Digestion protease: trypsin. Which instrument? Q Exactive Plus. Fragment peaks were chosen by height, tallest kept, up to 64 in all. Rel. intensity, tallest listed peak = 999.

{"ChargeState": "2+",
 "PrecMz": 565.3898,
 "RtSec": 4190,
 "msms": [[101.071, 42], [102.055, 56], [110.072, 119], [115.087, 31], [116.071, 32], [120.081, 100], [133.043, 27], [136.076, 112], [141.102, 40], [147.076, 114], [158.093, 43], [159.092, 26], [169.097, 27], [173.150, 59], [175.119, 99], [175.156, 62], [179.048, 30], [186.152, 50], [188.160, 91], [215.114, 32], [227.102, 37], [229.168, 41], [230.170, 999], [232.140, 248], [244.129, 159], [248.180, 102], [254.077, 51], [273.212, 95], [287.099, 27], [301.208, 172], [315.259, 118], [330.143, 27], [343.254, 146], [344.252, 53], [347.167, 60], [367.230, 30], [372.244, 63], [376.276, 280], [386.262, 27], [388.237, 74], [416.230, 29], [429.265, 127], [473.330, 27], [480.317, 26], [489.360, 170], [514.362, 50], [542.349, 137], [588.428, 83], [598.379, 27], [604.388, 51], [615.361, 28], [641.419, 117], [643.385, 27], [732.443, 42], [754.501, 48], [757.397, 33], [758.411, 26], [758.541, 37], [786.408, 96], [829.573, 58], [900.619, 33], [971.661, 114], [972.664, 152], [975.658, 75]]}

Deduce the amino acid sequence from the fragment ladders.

With m/z 565.3898 and charge 2+, the precursor has a neutral mass of 1128.765 Da.

y series, C-terminal end first, starting from the mass of water plus a proton (19.018):
y1 376.276: +357.258 = K(+229.16)
y2 489.360: +113.084 = L/I
y3 588.428: +99.068 = V
y5 758.541: +170.113 = a gap that fits A + V, or G + L/I (order open)
y6 829.573: +71.032 = A
From the last y ion to the whole peptide (MH+): 300.20 = A with the terminal +229.16

b series, read from the N-terminus, beginning at a proton (1.007):
b1 301.208: +300.201 = A with the terminal +229.16
b2 372.244: +71.036 = A
b3 429.265: +57.021 = G
b4 542.349: +113.084 = L/I
b5 641.419: +99.070 = V
b6 754.501: +113.082 = L/I
Step from the final b ion to the whole peptide (MH+ - H2O): 357.26 = K(+229.16)

The peptide in the match is [TMT6plex]-AAGIVIK[TMT6plex], at 1128.764 Da by calculation. These steps cannot tell L from I.

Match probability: 99%
Identified fragments: 376.276 y1+, 489.360 y2+, 588.428 y3+, 758.541 y5+, 829.573 y6+, 301.208 b1+, 372.244 b2+, 429.265 b3+, 542.349 b4+, 641.419 b5+, 754.501 b6+, 273.212 a1+, 344.252 a2+, 230.170 intact tag